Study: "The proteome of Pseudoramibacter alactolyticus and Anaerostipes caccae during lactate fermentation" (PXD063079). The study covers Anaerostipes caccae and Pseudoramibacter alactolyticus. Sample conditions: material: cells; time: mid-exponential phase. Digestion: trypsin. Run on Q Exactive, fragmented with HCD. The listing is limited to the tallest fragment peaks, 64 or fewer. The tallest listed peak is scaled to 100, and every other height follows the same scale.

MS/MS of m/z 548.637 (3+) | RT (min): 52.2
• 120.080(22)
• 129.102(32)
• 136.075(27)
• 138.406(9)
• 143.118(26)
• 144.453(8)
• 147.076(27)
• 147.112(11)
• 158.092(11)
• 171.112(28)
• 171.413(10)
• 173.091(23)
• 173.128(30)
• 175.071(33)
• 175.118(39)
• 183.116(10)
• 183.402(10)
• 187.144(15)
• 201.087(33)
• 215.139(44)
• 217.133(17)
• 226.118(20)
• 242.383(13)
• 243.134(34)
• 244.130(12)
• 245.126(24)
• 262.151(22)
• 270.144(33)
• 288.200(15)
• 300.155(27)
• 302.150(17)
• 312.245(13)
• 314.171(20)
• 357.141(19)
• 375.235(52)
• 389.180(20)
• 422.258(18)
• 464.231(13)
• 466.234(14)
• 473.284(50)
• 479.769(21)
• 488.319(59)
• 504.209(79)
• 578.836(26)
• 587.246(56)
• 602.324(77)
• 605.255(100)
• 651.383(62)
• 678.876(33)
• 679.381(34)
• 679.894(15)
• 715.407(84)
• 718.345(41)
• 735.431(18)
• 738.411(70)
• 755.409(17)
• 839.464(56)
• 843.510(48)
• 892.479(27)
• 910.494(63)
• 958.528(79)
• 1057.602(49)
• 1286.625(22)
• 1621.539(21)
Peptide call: SSIEAVVDKLEGQLR
How sure: 99%
Monoisotopic mass: 1642.8890 Da; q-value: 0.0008; Protein match: Ribosome hibernation promoting factor (raiA, E6MGH6); Position in protein: 79-93; Precursor neutral mass: 1642.889 Da
Fragment ions: a2 (147.08), y1-NH3 (158.09), b2 (175.07), y1 (175.12), b3-H2O (270.14), y2 (288.20), EAV internal (300.16), IEA internal (314.17), y7^2 (422.26), y4 (473.28), y8^2 (479.77), y10^2 (578.84), y5 (602.32), y12^2 (678.88), y12^2 iso1 (679.38), y6 (715.41), y7 (843.51), y8 (958.53), y9 (1057.60)